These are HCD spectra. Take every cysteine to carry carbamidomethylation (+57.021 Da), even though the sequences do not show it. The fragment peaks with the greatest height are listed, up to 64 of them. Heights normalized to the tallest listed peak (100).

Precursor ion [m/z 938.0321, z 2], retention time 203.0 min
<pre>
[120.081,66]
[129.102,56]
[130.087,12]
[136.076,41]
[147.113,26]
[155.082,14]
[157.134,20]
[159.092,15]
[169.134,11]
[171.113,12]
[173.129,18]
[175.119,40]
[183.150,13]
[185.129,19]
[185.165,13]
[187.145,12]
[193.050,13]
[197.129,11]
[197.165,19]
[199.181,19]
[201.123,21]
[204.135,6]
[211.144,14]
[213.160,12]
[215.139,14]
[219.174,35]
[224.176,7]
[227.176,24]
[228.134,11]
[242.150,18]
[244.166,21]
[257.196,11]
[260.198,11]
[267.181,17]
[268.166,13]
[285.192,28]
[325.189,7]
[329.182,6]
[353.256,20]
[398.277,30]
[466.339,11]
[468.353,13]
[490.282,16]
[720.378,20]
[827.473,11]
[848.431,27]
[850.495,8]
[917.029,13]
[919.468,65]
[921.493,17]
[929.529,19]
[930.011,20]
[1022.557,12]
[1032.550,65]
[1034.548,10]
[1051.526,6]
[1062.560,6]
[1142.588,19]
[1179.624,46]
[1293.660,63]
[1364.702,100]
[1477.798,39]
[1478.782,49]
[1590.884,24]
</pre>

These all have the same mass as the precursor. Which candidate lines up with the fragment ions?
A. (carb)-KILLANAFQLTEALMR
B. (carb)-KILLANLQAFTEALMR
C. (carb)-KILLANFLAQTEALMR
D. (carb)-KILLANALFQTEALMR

Candidate C. Matched b and y ions per candidate: 10 for A, 10 for B, 13 for C and 11 for D.

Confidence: 99%
Fragment annotation: 1364.702 y12, 120.081 imm(F), 1032.550 y9, 919.468 y8, 1293.660 y11, 1179.624 y10, 175.119 y1, 1477.798 y13, 398.277 b3, 285.192 b2, 848.431 y7, 1590.884 y14, 227.176 int. IL, 157.134 int. LA-CO, 720.378 y6, 199.181 int. IL-CO, 185.129 int. LA, 267.181 b2-H2O, 490.282 y4, 268.166 b2-NH3, 257.196 a2